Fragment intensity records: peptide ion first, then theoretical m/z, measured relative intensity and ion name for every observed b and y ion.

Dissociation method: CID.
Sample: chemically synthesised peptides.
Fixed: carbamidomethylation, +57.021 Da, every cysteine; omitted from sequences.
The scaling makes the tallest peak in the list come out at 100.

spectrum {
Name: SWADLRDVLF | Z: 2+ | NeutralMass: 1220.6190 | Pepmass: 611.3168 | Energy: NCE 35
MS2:
528.777(100.00) [b9^2]|943.463(64.01) [b8]|1056.547(48.00) [b9]|948.515(36.01) [y8]|279.170(27.00) [y2]|
472.235(20.00) [b8^2]|274.119(18.01) [b2]|877.478(14.00) [y7]|649.367(8.00) [y5]|729.368(8.00) [b6]|
762.451(7.00) [y6]|493.266(5.00) [y4]|345.156(4.00) [b3]|460.183(4.00) [b4]|573.267(4.00) [b5]|
844.395(3.00) [b7]|567.801(2.00) [y9^2]
}

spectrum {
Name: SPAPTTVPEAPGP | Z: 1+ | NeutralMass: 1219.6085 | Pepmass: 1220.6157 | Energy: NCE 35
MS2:
951.478(100.00) [b10]|567.277(64.99) [y6]|654.346(29.00) [b7]|965.494(20.00) [y10]|1036.531(12.00) [y11]|
1105.552(12.00) [b12]|880.441(11.00) [b9]|767.393(6.00) [y8]|666.346(4.00) [y7]|751.398(3.00) [b8]|
1048.531(2.00) [b11]|555.277(1.00) [b6]
}

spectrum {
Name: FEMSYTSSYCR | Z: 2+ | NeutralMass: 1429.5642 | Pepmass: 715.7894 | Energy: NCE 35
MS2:
773.325(100.00) [y6]|1154.460(58.98) [y9]|672.277(54.00) [y5]|1023.420(52.98) [y8]|936.388(39.99) [y7]|
585.245(35.01) [y4]|277.118(33.01) [b2]|577.734(21.00) [y9^2]|658.254(21.00) [b5]|498.213(18.99) [y3]|
408.159(11.00) [b3]|759.302(11.00) [b6]|335.150(10.00) [y2]|495.191(9.00) [b4]|846.334(7.00) [b7]|
933.366(5.00) [b8]|1096.429(4.00) [b9]|642.255(3.00) [y10^2]|1256.460(3.00) [b10]
}

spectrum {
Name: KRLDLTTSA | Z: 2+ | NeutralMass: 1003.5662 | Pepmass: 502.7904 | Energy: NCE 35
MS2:
458.267(100.00) [b8^2]|414.751(87.30) [b7^2]|513.314(49.19) [b4]|727.446(44.43) [b6]|626.398(41.26) [b5]|
177.087(38.09) [y2]|828.494(36.50) [b7]|492.266(23.80) [y5]|278.135(19.04) [y3]|364.227(11.11) [b6^2]|
398.287(11.11) [b3]|379.182(9.52) [y4]|876.479(7.93) [y8]|285.203(6.35) [b2]|438.743(3.17) [y8^2]|
720.377(3.17) [y7]|915.526(1.59) [b8]
}

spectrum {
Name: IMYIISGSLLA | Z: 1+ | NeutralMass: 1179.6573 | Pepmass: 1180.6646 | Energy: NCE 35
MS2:
1091.617(100.00) [b10]|978.533(58.98) [b9]|865.449(14.00) [b8]|778.417(3.00) [b7]|521.279(2.00) [b4]|
634.363(2.00) [b5]|660.393(1.00) [y7]
}

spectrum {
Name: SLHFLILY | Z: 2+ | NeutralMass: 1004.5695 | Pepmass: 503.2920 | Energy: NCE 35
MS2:
824.503(100.00) [b7]|711.419(47.00) [b6]|182.081(43.99) [y1]|295.165(31.01) [y2]|412.755(20.00) [b7^2]|
598.335(7.00) [b5]|485.251(6.00) [b4]|408.249(3.00) [y3]|338.182(2.00) [b3]|459.776(1.00) [y7^2]
}